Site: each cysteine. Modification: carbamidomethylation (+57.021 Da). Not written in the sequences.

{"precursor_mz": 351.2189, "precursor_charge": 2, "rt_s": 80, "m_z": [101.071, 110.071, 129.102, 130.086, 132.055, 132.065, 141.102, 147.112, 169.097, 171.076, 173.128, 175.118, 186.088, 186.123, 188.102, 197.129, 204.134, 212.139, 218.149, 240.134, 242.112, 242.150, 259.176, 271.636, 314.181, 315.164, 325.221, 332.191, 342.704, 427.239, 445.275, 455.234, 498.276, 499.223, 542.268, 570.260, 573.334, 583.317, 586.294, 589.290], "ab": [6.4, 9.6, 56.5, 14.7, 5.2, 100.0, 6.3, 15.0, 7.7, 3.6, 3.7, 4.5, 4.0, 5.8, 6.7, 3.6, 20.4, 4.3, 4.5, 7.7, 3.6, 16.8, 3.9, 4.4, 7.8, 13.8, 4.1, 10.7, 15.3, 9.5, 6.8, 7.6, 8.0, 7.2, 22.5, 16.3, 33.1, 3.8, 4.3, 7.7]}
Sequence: KGAIQGK (99%)
Mods: none
Elemental formula: C30H56N10O9
Error: +0.1 ppm
Protein match: Ecm33 protein (DASC09_057350, A0AAV5QUL4)
Residues: 354-360
Order not shown by the fragments: none
Matched peaks: 147.112 is y(1)+ | 204.134 is y(2)+ | 332.191 is y(3)+ | 445.275 is y(4)+ | 573.334 is y(6)+ | 186.123 is b(2)+ | 129.102 is y(1)-H2O+ | 130.086 is y(1)-NH3+ | 314.181 is y(3)-H2O+ | 315.164 is y(3)-NH3+ | 169.097 is b(2)-NH3+ | 240.134 is b(3)-NH3+ | 342.704 is parent-NH3++ | 242.150 is internal GAI | 101.071 is immonium Q

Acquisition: The proteins underwent trypsin digestion. Fragmentation was carried out by HCD, with Q Exactive as the instrument.